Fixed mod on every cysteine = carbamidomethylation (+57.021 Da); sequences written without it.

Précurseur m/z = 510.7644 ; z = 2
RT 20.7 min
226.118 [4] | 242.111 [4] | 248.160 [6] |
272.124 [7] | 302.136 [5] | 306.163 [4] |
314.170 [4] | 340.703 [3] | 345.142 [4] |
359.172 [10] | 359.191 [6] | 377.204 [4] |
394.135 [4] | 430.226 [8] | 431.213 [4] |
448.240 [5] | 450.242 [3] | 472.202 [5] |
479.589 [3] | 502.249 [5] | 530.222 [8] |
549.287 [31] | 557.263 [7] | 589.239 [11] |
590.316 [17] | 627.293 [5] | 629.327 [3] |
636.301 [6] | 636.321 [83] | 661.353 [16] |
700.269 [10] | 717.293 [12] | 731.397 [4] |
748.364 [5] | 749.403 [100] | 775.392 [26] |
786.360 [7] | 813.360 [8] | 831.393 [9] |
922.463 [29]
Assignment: DGVISTAETK
Confidence: 99%
Formula: C42H73N11O18
Backbone bonds with an ion: 6 of 9
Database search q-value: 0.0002
Precursor neutral mass: 1019.514 Da
Fragment matches: 248.160 y2+ | 377.204 y3+ | 448.240 y4+ | 549.287 y5+ | 636.321 y6+ | 749.403 y7+ | 272.124 b3+ | 359.191 y3-H2O+ | 430.226 y4-H2O+ | 431.213 y4-NH3+ | 731.397 y7-H2O+ | 502.249 parent-NH3++ | 302.136 int TAE

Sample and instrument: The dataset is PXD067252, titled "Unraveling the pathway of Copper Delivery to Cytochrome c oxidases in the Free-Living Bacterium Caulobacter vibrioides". Sampled organism(s): Caulobacter vibrioides NA1000. The sample: strain: NA1000; material: whole cells. Protease: trypsin. For these measurements the instrument was timsTOF Pro.